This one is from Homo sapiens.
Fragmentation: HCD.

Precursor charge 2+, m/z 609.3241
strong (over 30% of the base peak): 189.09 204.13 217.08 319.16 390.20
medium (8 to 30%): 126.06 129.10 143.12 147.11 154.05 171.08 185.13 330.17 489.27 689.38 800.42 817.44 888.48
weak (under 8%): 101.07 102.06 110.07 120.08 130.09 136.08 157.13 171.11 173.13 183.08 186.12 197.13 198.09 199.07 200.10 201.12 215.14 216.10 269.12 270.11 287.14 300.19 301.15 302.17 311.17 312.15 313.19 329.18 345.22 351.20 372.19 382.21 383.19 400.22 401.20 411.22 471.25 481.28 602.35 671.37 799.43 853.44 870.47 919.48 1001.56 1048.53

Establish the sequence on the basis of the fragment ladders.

Neutral precursor mass: 1216.634 Da, from m/z 609.3241 at charge 2+.

The y series goes from the C-terminus, and its starting value is water plus a proton (19.018):
y1 147.11: +128.09 = K
y2 204.13: +57.02 = G
y3 319.16: +115.03 = maybe D
y4 390.20: +71.04 = A
y5 489.27: +99.07 = V
y6 602.35: +113.08 = L/I
y7 689.38: +87.03 = S
y8 817.44: +128.06 = Q
y9 888.48: +71.04 = A
y10 1001.56: +113.08 = L/I
MH+ exceeds the last y ion by 216.08, corresponding to a mass that would fit D + T, or E + S

Reading from the N-terminal end, the b series starts at a proton (1.007):
b2 217.08: +216.07 = a mass that would fit D + T, or E + S
b3 330.17: +113.09 = L/I
b4 401.20: +71.03 = A

These steps get as far as [gap 216.07]LAQSLVA[gap 115.03]GK, leaving the gaps open. Each L may be isoleucine.

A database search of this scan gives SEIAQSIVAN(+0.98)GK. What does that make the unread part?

SE accounts for the 216.07 gap (calc. 216.075).
N(+0.98) accounts for the 115.03 gap (calc. 115.027).
The peptide's calculated mass is 1216.630 Da.

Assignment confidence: 99%
Assigned peaks: 147.11 -> y1, 204.13 -> y2, 319.16 -> y3, 390.20 -> y4, 489.27 -> y5, 602.35 -> y6, 689.38 -> y7, 817.44 -> y8, 888.48 -> y9, 1001.56 -> y10, 217.08 -> b2, 330.17 -> b3, 401.20 -> b4, 129.10 -> y1-H2O, 130.09 -> y1-NH3, 186.12 -> y2-H2O, 301.15 -> y3-H2O, 372.19 -> y4-H2O, 671.37 -> y7-H2O, 799.43 -> y8-H2O, 800.42 -> y8-NH3, 400.22 -> y8-H2O 2+, 870.47 -> y9-H2O, 199.07 -> b2-H2O, 312.15 -> b3-H2O, 383.19 -> b4-H2O, 189.09 -> a2, 302.17 -> a3, 143.12 -> int VA-CO, 157.13 -> int IA-CO, 171.11 -> int VA, 173.13 -> int SI-CO, 185.13 -> int IA, 198.09 -> int QS-H2O, 200.10 -> int AQ, 201.12 -> int SI, 216.10 -> int QS, 269.12 -> int AQS-H2O, 287.14 -> int AQS, 300.19 -> int SIV, 311.17 -> int QSI-H2O, 313.19 -> int IAQ, 329.18 -> int QSI, 101.07 -> Q immonium, 102.06 -> E immonium